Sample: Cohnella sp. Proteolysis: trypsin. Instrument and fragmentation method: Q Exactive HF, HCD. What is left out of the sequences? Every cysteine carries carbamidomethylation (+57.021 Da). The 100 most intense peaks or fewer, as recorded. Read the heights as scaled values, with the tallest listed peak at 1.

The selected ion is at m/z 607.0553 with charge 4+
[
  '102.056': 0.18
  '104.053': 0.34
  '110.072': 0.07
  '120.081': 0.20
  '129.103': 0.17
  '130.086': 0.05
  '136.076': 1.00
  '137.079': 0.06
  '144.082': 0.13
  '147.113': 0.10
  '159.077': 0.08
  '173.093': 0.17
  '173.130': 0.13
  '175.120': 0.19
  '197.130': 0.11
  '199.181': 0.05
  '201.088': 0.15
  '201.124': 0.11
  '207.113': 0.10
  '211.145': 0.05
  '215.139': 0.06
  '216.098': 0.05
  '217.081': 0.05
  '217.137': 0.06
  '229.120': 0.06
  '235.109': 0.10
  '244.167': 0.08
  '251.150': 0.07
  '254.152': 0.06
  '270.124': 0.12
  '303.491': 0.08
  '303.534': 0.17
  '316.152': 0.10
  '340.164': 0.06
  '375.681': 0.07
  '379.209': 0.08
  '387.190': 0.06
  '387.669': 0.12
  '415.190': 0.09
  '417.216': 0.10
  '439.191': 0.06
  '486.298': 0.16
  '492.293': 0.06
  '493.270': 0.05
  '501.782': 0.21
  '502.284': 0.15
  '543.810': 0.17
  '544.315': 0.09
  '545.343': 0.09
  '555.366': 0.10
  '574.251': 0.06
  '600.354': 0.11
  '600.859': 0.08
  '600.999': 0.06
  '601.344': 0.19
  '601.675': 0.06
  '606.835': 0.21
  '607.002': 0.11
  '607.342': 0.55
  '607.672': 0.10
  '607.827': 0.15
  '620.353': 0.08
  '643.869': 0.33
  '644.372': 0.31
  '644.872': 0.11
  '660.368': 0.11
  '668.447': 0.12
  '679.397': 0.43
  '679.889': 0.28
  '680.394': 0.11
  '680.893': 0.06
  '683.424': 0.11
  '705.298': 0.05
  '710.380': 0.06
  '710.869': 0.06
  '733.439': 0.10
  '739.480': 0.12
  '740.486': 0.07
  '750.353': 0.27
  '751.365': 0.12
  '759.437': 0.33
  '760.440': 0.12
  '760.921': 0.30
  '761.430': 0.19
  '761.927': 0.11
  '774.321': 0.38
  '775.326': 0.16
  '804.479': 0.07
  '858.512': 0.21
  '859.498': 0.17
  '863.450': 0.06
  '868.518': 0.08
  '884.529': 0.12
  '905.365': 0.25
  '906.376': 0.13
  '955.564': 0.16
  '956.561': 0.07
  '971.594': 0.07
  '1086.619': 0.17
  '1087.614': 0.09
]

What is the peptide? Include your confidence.
AEEKSNDMYASIDLVVDKLER
P(correct): 99%

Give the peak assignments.
102.056: imm. E
104.053: imm. M
136.076: imm. Y
137.079: imm. Y M+1
159.077: internal-AS
173.093: a(2)
173.130: internal-SI-CO
175.120: y(1)
201.088: b(2)
201.124: internal-SI
207.113: internal-YA-CO
229.120: internal-ID
235.109: internal-YA
316.152: internal-SID
387.190: internal-EEK
387.669: b(7) 2+
486.298: y(8) 2+
543.810: y(9) 2+
544.315: y(9) 2+ M+1
545.343: y(4)
600.354: y(10) 2+
600.859: y(10) 2+ M+1
643.869: y(11) 2+
644.372: y(11) 2+ M+1
644.872: y(11) 2+ M+2
660.368: y(5)
679.397: y(12) 2+
759.437: y(6)
760.440: y(6) M+1
760.921: y(13) 2+
774.321: b(7)
775.326: b(7) M+1
858.512: y(7)
905.365: b(8)
906.376: b(8) M+1
971.594: y(8)
1086.619: y(9)
1087.614: y(9) M+1

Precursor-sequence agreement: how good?
A theoretical m/z of 607.0533 puts the error at +3.2 ppm.

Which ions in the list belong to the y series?
y1, y4, y5, y6, y7, y8, y9, y10, y11, y12 and y13.